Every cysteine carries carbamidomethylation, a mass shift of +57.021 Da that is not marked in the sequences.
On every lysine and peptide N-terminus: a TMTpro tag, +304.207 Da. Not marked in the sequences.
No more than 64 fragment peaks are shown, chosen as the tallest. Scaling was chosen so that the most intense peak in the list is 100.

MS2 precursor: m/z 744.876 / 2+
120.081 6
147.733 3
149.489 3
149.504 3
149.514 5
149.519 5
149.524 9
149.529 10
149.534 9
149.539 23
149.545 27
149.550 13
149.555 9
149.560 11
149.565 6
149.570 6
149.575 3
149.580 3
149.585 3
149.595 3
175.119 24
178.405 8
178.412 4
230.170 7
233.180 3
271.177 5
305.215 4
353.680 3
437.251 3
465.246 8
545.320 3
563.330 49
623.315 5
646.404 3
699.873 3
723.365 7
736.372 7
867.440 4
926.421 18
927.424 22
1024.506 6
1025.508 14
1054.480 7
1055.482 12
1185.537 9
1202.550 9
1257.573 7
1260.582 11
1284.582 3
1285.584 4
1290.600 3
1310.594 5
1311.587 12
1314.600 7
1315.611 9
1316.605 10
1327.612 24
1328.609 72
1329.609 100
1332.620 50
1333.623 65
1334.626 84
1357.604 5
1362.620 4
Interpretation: CGTTSDQFLR, probability 0.99
PTMs: only the fixed ones
Monoisotopic mass: 1487.7363 Da
Protein's organism: Homo sapiens
Precursor neutral mass: 1487.737 Da
Peptide ends: one end was not made by the enzyme
Explained peaks: imm F = 120.081, y1 = 175.119, y2-17 = 271.177, intact tag = 305.215, a1 = 437.251, b1 = 465.246, y4-18 = 545.320, y4 = 563.330, b3 = 623.315, b6 = 926.421, b6 M+1 = 927.424, y9 = 1024.506, b7 = 1054.480

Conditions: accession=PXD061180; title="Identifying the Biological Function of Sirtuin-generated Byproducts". Sample: Homo sapiens. Conditions of this sample: strain: HCT116; material: cell lysate; extract: soluble fraction after 48-58 °C heat gradient; multiplexed treatments: water control, O-acetyl-ADP-ribose, ADP-ribose, nicotinamide, NAD, AMP (1 mM each). The peptides come from proteins digested with trypsin. Instrument = Orbitrap Fusion Lumos; fragmentation = HCD.